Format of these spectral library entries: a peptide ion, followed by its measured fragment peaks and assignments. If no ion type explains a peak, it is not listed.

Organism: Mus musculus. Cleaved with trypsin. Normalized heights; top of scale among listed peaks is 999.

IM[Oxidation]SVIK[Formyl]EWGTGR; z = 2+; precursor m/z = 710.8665
158.092 13 y1-NH3
159.111 17 SV-CO internal
169.097 16 SV-H2O internal
175.118 44 y1
187.107 22 SV internal
197.128 78 b2-CH4SO
207.078 19 M[Oxidation]S-CO internal
217.063 14 M[Oxidation]S-H2O internal
232.139 42 y2
235.074 78 M[Oxidation]S internal
261.127 296 b2
270.179 33 IK[Formyl] internal
284.160 48 b3-CH4SO
300.191 15 SVI internal
316.131 39 EW internal
330.147 152 b3-H2O
333.188 37 y3
334.143 122 M[Oxidation]SV internal
348.158 144 b3
383.229 12 b4-CH4SO
390.209 163 y4
419.233 51 a4
429.216 126 b4-H2O
447.228 93 b4
456.283 11 SVIK[Formyl] internal
487.751 17 y8 2+
542.305 14 b5-H2O
559.261 21 y5-NH3
571.798 21 y10-H2O 2+
576.289 254 y5
654.326 15 y11 2+
678.866 96 prec-CH4SO 2+
701.864 13 prec-H2O 2+
705.329 245 y6
861.421 497 y7
974.505 673 y8
1073.573 205 y9
1142.593 45 y10-H2O
1160.605 999 y10
1243.645 36 y11-CH4SO
1307.639 30 y11
Reliability: 90%

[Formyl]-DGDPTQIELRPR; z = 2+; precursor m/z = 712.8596
101.071 27 immonium Q
171.112 20 PT-CO internal
175.119 50 y1
181.097 39 PT-H2O internal
199.108 27 PT internal
201.050 14 b2
272.172 53 y2
309.155 17 PTQ-H2O internal
327.166 38 PTQ internal
411.244 12 y3-NH3
496.167 12 b5-H2O
506.800 16 y8 2+
524.328 20 y4-NH3
541.361 54 y4
546.321 43 y9-H2O 2+
546.812 71 y9-NH3 2+
555.325 999 y9 2+
569.296 16 PTQIE internal
603.833 12 y10-H2O 2+
624.224 12 b6-H2O
641.349 164 y11 2+
642.239 10 b6
653.374 36 y5-NH3
670.400 23 y5
704.359 17 prec-NH3 2+
755.327 12 b7
766.456 35 y6-NH3
783.486 22 y6
894.511 23 y7-NH3
911.555 13 y7
995.565 19 y8-NH3
1092.625 10 y9-NH3
1109.637 10 y9
1153.543 13 b10
Reliability: 90%